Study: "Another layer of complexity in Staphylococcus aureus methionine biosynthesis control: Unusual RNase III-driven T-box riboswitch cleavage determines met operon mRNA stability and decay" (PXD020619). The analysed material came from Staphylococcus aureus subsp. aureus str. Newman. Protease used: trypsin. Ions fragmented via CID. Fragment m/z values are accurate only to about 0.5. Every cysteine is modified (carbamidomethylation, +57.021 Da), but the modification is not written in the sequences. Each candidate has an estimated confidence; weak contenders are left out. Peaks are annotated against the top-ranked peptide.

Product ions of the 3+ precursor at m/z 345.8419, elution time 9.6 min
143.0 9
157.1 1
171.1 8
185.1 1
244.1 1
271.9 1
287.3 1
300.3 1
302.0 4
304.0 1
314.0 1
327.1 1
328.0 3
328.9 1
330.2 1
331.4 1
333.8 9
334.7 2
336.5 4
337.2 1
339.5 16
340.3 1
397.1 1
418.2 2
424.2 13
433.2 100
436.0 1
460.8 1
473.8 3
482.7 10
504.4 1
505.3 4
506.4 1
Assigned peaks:
- 433.2: y7 2+
- 482.7: y8 2+
- 171.1: b2
- 424.2: y7-H2O 2+
- 473.8: y8-H2O 2+
- 143.0: a2
Ranked matches:
  AVTHTEYSK (good, 95%)
Formula: C45H70N12O16 | Precursor error: +0.6 ppm | Bond coverage: 2 of 8 | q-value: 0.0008 | Measured neutral mass: 1034.504 Da | Residues the ladder does not order: T3-K9